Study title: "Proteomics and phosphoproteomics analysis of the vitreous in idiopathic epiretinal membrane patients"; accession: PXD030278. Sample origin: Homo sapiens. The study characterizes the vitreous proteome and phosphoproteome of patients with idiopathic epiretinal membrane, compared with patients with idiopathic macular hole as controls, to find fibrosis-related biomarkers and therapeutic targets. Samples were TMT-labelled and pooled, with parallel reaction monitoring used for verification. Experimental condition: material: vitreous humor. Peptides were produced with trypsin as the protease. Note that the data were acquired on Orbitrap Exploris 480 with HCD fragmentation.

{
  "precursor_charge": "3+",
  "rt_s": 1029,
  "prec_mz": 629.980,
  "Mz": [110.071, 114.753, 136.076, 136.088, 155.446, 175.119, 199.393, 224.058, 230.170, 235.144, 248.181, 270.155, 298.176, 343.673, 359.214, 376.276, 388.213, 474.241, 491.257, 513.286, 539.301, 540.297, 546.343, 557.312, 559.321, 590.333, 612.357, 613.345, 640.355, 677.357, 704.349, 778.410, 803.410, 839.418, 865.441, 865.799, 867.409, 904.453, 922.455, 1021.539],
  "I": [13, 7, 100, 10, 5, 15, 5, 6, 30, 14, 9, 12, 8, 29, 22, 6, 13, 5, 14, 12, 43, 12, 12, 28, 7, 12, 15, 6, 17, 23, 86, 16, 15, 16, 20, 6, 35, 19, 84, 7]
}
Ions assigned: 136.08 immonium Y | 704.35 b(4)+ | 922.46 y(9)+ | 539.30 b(3)-H2O+ | 867.41 b(5)+ | 230.17 cleaved tag | 557.31 b(3)+ | 677.36 y(6)+ | 359.21 b(1)+ | 865.44 y(8)+ | 904.45 y(9)-H2O+ | 640.36 b(4)-CH4SO+ | 778.41 y(7)+ | 839.42 a(5)+ | 803.41 b(5)-CH4SO+ | 175.12 y(1)+ | 491.26 y(4)+ | 590.33 y(5)+ | 1021.54 y(10)+
Proposed sequence: [+229.1629]-EPTM[+15.9949]YVGSTSVQTSR [99%]
Mods: a TMT 6/10/11-plex tag on the N-terminus and oxidation on M4
Calculated monoisotopic mass: 1886.9247 Da
Backbone bonds with an ion: 11 of 14
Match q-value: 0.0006
Residues the ladder does not order: P2-T3, Q12-S14